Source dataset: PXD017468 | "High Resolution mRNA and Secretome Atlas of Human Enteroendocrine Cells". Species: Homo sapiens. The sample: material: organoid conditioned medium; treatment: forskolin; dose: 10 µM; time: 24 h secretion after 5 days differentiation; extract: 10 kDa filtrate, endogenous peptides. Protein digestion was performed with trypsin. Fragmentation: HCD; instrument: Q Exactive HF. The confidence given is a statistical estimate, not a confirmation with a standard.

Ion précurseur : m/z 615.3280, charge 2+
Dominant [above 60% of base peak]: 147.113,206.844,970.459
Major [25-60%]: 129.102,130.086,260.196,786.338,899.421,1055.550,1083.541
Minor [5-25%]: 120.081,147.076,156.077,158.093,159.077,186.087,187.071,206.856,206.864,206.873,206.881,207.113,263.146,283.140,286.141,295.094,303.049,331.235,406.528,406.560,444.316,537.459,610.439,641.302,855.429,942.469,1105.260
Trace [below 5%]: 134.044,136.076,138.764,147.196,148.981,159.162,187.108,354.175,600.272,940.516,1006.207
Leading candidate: DAEQRGELAIK (confidence 50%); DAEQRGELALK (confidence 50%)
Peak annotations (first sequence): y_1-H2O+ at 129.102 | y_1-NH3+ at 130.086 | y_1+ at 147.113 | a_2+ at 159.077 | b_2+ at 187.071 | y_2+ at 260.196 | y_3+ at 331.235 | y_4+ at 444.316 | b_5+ at 600.272 | b_7+ at 786.338 | b_8+ at 899.421 | a_9+ at 942.469 | b_9+ at 970.459 | a_10+ at 1055.550 | b_10+ at 1083.541